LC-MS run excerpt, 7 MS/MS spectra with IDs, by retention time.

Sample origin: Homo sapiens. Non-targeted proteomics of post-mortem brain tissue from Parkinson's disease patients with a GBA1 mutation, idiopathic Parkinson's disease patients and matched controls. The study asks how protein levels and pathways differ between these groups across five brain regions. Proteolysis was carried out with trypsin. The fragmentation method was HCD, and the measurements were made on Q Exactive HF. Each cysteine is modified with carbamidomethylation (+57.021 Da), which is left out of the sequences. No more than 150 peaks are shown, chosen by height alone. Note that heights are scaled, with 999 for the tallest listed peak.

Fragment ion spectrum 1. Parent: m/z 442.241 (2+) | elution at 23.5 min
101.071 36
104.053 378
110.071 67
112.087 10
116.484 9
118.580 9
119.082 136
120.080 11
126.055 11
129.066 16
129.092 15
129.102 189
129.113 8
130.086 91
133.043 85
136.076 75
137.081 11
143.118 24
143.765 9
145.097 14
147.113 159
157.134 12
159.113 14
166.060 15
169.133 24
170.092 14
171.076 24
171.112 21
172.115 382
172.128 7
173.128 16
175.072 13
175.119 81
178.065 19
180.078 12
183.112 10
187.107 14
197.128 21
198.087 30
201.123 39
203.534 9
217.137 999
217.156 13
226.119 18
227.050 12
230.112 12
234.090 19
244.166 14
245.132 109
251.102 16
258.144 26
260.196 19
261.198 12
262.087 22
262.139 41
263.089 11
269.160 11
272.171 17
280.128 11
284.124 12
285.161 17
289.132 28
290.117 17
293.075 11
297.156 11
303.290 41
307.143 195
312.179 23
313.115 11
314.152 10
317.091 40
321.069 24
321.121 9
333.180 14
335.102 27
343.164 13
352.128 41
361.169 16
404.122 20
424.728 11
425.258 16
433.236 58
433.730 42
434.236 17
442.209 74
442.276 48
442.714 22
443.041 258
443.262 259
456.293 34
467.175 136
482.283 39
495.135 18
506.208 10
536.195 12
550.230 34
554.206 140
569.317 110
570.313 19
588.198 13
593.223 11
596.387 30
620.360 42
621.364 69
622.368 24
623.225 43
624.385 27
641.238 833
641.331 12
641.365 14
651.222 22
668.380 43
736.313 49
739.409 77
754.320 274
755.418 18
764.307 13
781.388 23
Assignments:
y1+: 175.12
y2+: 312.18
y3+: 425.26
y4+: 482.28
y5+: 569.32
y5++: 285.16
y6+: 668.38
y7+: 755.42
b2-H2O+: 198.09
b3-H2O+: 297.16
a1+: 101.07
prec-H2O++: 433.24
prec-NH3++: 433.73
immonium H: 110.07
immonium R-NH3: 112.09
immonium R: 129.11
What it could be:
  QSVSGLHR, 90%
Modifications: none; Precursor neutral mass: 882.467 Da
Probable second peptide in the scan: MLSSCCK [z=2] - y1+ 147.11, b2+ 245.13, y2+ 307.14, y3+ 467.18, y4+ 554.21, y5+ 641.24, y6+ 754.32

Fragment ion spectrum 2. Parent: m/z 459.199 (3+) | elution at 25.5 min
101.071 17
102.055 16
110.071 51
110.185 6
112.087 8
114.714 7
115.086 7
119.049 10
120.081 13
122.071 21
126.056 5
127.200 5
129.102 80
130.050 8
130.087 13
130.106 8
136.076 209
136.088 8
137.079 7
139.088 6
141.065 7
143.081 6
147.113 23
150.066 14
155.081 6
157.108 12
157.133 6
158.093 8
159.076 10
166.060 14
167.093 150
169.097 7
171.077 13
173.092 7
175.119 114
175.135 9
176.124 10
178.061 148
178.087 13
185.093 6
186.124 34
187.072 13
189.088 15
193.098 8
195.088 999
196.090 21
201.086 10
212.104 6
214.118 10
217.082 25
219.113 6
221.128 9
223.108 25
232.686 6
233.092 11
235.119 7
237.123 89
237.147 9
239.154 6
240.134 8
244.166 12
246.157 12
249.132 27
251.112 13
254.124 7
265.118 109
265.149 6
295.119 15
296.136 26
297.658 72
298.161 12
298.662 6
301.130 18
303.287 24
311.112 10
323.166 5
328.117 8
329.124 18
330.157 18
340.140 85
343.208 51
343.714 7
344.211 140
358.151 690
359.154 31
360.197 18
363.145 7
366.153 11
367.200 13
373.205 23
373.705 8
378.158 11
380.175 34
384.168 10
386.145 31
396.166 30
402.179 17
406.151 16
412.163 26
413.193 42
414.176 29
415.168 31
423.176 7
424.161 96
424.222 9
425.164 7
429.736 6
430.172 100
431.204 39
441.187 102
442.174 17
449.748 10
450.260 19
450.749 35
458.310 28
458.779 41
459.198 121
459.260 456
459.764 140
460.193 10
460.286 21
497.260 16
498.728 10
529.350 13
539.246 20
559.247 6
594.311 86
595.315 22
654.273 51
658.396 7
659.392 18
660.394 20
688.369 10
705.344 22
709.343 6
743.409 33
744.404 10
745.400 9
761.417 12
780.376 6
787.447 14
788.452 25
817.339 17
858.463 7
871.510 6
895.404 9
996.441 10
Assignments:
y1+: 175.12
y2+: 246.16
y3+: 360.20
y4+: 497.26
y4++: 249.13
y5+: 594.31
y5++: 297.66
y6+: 709.34
y7+: 780.38
y8+: 895.40
y9+: 996.44
y9++: 498.73
y1-H2O+: 157.11
y1-NH3+: 158.09
b2-H2O+: 233.09
a2+: 223.11
prec+++: 459.20
immonium E: 102.06
immonium H: 110.07
immonium R-NH3: 112.09
immonium Y: 136.08
immonium Y isotope: 137.08
y1+ isotope: 176.12
y5++ isotope: 298.16
y5++ 2nd isotope: 298.66
y5+ isotope: 595.32
What it could be:
  YSETDADPHNAR, 90%
Modifications: none; Precursor neutral mass: 1374.575 Da
Probable second peptide in the scan: TYDGDGYK [z=2] - y1+ 147.11, b2+ 265.12, y3+ 367.20, y5+ 539.25, y6+ 654.27, y7+ 817.34

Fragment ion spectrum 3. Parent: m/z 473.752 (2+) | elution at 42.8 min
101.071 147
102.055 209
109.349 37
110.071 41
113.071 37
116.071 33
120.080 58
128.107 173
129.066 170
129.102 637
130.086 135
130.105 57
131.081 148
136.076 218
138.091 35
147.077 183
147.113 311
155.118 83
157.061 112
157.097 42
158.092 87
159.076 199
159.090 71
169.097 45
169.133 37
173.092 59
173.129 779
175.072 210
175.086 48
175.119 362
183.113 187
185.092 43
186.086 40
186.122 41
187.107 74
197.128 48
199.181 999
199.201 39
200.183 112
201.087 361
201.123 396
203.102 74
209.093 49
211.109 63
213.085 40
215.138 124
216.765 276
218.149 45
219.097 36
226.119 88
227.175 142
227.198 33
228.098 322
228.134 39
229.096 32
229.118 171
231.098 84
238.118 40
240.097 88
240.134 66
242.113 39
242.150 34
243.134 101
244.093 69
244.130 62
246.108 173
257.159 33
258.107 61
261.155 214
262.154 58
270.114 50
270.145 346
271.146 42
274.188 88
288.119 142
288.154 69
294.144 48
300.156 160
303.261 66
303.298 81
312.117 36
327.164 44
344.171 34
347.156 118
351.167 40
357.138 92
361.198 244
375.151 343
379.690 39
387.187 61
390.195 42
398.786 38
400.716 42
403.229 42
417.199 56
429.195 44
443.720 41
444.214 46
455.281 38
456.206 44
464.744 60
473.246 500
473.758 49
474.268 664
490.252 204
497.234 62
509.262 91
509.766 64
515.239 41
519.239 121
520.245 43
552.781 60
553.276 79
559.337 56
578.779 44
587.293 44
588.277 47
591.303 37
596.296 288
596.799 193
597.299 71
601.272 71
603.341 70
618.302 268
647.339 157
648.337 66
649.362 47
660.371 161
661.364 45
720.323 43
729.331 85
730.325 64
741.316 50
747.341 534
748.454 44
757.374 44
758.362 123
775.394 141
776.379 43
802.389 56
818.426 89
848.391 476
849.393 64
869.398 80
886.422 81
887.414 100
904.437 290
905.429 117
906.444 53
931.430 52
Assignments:
y1+: 175.12
y2+: 274.19
y3+: 403.23
y4+: 490.25
y5+: 603.34
y6+: 660.37
y8+: 818.43
b2+: 129.07
b3+: 186.09
y2-NH3+: 257.16
y8-H2O++: 400.72
a2+: 101.07
a3+: 158.09
prec-H2O++: 464.74
immonium E: 102.06
What it could be:
  GAGTGLSEVR, 90%
Modifications: none; Precursor neutral mass: 945.489 Da
Probable second peptide in the scan: IISSIEQKEENK [z=3] - y1+ 147.11, b2+ 227.18, y2+ 261.16, y3+ 390.20, y4+ 519.24, y5+ 647.34, y6+ 775.39, y7+ 904.44

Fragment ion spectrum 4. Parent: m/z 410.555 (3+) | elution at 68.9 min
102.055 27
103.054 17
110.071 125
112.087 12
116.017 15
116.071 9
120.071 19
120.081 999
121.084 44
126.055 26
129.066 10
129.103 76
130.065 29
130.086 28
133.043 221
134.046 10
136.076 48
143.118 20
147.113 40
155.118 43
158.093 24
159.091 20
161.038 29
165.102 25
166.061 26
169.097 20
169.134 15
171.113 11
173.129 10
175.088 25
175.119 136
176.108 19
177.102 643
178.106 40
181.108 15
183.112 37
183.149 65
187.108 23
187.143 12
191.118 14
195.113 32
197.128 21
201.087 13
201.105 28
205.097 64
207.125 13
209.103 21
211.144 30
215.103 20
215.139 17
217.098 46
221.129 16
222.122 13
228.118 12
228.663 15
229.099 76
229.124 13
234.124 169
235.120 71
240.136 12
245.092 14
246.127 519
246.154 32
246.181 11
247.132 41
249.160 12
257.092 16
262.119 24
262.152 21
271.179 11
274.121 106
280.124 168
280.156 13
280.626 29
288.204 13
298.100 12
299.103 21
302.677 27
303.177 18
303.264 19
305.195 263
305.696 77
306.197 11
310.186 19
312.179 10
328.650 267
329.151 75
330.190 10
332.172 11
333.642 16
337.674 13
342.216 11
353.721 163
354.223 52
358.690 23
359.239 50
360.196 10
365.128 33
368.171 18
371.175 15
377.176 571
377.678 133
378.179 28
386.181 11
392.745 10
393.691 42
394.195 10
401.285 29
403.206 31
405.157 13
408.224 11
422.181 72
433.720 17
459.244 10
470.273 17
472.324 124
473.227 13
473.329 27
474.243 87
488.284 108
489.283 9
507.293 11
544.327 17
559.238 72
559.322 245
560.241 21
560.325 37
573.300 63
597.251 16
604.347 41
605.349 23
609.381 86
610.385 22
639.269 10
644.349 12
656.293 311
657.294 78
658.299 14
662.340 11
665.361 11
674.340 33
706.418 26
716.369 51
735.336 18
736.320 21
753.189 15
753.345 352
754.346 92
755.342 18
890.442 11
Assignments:
y1+: 175.12
y3+: 403.21
y4+: 474.24
y6+: 644.35
b2+: 215.14
b4+: 473.23
y1-NH3+: 158.09
y3-NH3+: 386.18
b2-H2O+: 197.13
a2+: 187.14
immonium E: 102.06
immonium R-NH3: 112.09
What it could be:
  LTEELAVANNR, 90%
Modifications: none; Precursor neutral mass: 1228.643 Da
Probable second peptide in the scan: GFCLPPHCSR [z=3] - b2+ 205.10, y2+ 262.15, b3+ 365.13, y3+ 422.18, y4+ 559.24, y5+ 656.29, y6+ 753.35

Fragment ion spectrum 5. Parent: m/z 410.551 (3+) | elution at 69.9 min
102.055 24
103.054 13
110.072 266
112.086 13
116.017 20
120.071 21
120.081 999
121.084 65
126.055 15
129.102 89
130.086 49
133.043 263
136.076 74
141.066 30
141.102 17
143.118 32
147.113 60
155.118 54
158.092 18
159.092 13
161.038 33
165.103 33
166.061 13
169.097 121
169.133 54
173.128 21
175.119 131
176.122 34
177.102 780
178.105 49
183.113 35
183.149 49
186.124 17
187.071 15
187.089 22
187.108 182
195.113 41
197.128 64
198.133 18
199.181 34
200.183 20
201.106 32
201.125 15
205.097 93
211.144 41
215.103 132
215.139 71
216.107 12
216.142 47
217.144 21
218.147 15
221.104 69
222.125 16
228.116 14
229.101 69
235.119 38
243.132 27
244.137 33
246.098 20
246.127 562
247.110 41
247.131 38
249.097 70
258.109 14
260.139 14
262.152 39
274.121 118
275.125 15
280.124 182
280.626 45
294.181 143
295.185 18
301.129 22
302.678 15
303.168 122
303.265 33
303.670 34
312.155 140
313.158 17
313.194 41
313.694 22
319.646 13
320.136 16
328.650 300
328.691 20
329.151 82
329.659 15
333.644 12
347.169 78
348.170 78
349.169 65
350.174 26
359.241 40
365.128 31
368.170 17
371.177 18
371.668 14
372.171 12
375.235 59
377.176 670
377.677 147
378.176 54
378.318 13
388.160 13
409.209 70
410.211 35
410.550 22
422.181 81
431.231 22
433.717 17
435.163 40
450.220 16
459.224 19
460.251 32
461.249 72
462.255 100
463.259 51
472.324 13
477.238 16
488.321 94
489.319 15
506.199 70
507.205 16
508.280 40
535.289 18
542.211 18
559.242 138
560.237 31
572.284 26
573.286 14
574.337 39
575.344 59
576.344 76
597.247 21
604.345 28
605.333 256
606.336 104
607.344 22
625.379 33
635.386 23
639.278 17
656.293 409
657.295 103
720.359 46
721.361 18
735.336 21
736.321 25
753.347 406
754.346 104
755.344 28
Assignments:
y1+: 175.12
y2+: 262.15
y3+: 375.24
y4+: 488.32
y5+: 625.38
y5++: 313.19
b2+: 249.10
b3+: 320.14
b4+: 435.16
b5+: 506.20
b7++: 371.67
y1-NH3+: 158.09
a2+: 221.10
prec+++: 410.55
immonium H: 110.07
immonium R-NH3: 112.09
y1+ isotope: 176.12
y5++ isotope: 313.69
b7++ isotope: 372.17
b5+ isotope: 507.21
What it could be:
  [-17.0265]-QHADAVHLISR, 90%
Modifications: cyclisation to pyroglutamate on the N-terminus; Precursor neutral mass: 1228.631 Da
Probable second peptide in the scan: GFCLPPHCSR [z=3] - b2+ 205.10, b3+ 365.13, y3+ 422.18, y4+ 559.24, y5+ 656.29, y6+ 753.35

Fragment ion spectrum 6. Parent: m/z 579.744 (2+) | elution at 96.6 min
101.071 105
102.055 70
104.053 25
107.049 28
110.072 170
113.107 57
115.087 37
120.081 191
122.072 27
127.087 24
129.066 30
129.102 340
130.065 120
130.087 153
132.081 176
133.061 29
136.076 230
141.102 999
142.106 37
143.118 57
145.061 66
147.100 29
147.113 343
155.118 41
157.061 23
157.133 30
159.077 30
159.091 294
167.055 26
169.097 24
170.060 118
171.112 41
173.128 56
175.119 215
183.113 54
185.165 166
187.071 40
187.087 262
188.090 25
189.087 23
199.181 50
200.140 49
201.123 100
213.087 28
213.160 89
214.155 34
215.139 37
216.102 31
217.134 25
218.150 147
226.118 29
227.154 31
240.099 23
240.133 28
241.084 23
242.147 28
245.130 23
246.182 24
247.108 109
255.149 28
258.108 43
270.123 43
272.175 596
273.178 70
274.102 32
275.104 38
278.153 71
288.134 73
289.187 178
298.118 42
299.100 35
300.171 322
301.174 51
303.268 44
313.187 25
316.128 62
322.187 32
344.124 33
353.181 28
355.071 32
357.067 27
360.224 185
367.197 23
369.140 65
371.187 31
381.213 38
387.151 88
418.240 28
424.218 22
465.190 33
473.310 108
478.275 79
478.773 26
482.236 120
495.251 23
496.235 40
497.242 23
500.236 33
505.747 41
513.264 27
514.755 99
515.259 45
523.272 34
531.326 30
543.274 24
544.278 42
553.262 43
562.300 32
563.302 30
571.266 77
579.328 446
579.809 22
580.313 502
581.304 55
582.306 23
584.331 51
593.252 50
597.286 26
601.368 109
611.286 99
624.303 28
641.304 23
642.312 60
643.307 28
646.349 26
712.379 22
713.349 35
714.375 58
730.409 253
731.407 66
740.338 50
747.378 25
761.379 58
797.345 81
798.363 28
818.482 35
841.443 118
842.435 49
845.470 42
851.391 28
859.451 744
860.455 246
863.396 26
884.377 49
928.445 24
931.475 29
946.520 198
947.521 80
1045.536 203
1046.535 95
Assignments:
y1+: 147.11
y2+: 278.15
y4+: 482.24
y5+: 611.29
y6+: 740.34
y7+: 797.35
y8+: 884.38
b2+: 275.10
y1-H2O+: 129.10
y1-NH3+: 130.09
b3-H2O+: 344.12
a2+: 247.11
immonium Q: 101.07
immonium E: 102.06
immonium M: 104.05
immonium F: 120.08
immonium Y: 136.08
What it could be:
  [-17.0265]-QYSGEEGFMK, 90%
Modifications: cyclisation to pyroglutamate on the N-terminus; Precursor neutral mass: 1157.473 Da
Probable second peptide in the scan: LWEEQLAAAK [z=2] - y2+ 218.15, y3+ 289.19, b2+ 300.17, y4+ 360.22, y5+ 473.31, y6+ 601.37, y7+ 730.41, y8+ 859.45, y9+ 1045.54

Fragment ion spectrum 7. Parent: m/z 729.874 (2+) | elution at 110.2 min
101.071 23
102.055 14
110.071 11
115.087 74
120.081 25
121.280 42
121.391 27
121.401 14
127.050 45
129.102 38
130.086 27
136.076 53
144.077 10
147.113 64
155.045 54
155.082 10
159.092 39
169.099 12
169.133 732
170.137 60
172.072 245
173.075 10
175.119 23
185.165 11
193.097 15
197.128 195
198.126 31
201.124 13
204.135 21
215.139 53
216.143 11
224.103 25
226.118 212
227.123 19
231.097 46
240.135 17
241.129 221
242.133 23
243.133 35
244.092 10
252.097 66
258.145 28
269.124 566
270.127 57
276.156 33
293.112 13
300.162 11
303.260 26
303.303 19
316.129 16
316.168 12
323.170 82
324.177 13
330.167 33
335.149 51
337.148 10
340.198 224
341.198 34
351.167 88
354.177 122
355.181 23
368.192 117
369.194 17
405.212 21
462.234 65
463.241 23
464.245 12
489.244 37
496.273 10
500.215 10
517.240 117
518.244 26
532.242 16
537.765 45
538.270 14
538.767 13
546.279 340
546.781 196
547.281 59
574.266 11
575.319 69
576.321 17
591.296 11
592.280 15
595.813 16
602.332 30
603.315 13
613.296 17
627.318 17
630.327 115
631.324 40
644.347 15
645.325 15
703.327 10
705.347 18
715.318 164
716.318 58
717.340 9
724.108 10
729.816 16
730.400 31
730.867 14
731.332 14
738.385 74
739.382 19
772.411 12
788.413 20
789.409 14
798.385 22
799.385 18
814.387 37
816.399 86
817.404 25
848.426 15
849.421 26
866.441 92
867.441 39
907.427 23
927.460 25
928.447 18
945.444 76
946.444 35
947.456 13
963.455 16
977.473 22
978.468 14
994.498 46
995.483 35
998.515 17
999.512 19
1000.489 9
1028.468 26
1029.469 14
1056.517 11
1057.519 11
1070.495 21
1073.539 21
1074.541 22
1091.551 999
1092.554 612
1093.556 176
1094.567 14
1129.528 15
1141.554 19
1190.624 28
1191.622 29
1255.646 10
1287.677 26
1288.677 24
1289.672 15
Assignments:
y1+: 147.11
y2+: 276.16
y3+: 462.23
y4+: 575.32
y5+: 738.39
y6+: 866.44
y7+: 994.50
y8+: 1091.55
y8++: 546.28
y9+: 1190.62
y9++: 595.81
y10+: 1287.68
b2+: 172.07
b3+: 269.12
b4+: 368.19
y1-H2O+: 129.10
y1-NH3+: 130.09
y2-H2O+: 258.15
y6-H2O+: 848.43
y6-NH3+: 849.42
y7-NH3+: 977.47
y7-NH3++: 489.24
y8-H2O+: 1073.54
y8-NH3++: 537.77
b2-NH3+: 155.05
b3-NH3+: 252.10
b4-NH3+: 351.17
a2+: 144.08
a3+: 241.13
a4+: 340.20
internal PV-CO: 169.13
internal PV: 197.13
internal PQ-CO: 198.13
internal PQ: 226.12
internal WE: 316.13
internal PQQ: 354.18
internal QYL: 405.21
internal PQQY: 517.24
internal QYLW: 591.30
internal YLWE: 592.28
internal PQQYL: 630.33
internal PQQYLW: 816.40
immonium Q: 101.07
immonium E: 102.06
immonium Y: 136.08
immonium W: 159.09
internal PV-CO isotope: 170.14
b2+ isotope: 173.08
internal PQ isotope: 227.12
a3+ isotope: 242.13
b3+ isotope: 270.13
a4+ isotope: 341.20
internal PQQ isotope: 355.18
b4+ isotope: 369.19
y3+ isotope: 463.24
y3+ 2nd isotope: 464.25
internal PQQY isotope: 518.24
y8-NH3++ isotope: 538.27
y8-NH3++ 2nd isotope: 538.77
y8++ isotope: 546.78
y8++ 2nd isotope: 547.28
y4+ isotope: 576.32
y5+ isotope: 739.38
internal PQQYLW isotope: 817.40
y6+ isotope: 867.44
y7-NH3+ isotope: 978.47
y8-H2O+ isotope: 1074.54
y8+ isotope: 1092.55
y8+ 2nd isotope: 1093.56
y8+ 3rd isotope: 1094.57
y9+ isotope: 1191.62
y10+ isotope: 1288.68
y10+ 2nd isotope: 1289.67
What it could be:
  GNPVPQQYLWEK, 99%
Modifications: none; Precursor neutral mass: 1457.733 Da